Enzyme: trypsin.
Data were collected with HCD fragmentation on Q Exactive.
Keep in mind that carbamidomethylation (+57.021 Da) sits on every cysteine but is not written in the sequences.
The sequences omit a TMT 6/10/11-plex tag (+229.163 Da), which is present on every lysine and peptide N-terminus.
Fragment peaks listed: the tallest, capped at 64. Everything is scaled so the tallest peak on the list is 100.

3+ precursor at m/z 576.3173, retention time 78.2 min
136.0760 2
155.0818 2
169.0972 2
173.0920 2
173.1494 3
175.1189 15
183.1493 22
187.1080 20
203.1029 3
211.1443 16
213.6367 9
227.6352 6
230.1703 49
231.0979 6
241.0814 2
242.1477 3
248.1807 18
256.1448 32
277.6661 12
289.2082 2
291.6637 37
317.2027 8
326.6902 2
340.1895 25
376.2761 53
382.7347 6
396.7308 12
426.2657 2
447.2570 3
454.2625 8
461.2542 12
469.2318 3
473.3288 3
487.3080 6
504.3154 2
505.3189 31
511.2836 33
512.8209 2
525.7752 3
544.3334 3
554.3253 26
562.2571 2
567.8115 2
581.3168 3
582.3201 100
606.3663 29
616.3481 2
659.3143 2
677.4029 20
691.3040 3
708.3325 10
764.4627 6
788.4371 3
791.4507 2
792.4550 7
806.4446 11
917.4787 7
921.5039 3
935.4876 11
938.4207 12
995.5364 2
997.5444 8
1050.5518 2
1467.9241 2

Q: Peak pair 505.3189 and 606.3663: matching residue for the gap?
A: Difference 101.0474, in line with threonine (T) (residue mass 101.0477).

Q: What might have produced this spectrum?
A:
* SHGAPLEEATEK: 0.99

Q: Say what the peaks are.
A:
  155.0818 int(AT-H2O)
  169.0972 int(AP)
  173.0920 int(AT)
  183.1493 int(PL-CO)
  203.1029 int(TE-CO)
  211.1443 int(PL)
  227.6352 b_2++
  230.1703 cleaved tag
  231.0979 int(TE)
  256.1448 b_3++
  289.2082 a_1
  291.6637 b_4++
  317.2027 b_1
  340.1895 b_5++
  376.2761 y_1
  396.7308 b_6++
  426.2657 a_2
  454.2625 b_2
  461.2542 b_7++
  469.2318 int(PLEE)
  487.3080 y_2-H2O
  505.3189 y_2
  511.2836 b_3
  525.7752 b_8++
  554.3253 a_4
  582.3201 b_4
  606.3663 y_3
  677.4029 y_4
  764.4627 a_6
  788.4371 y_5-H2O
  792.4550 b_6
  806.4446 y_5
  917.4787 y_6-H2O
  921.5039 b_7
  935.4876 y_6
  1050.5518 b_8

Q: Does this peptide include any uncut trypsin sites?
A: No, none.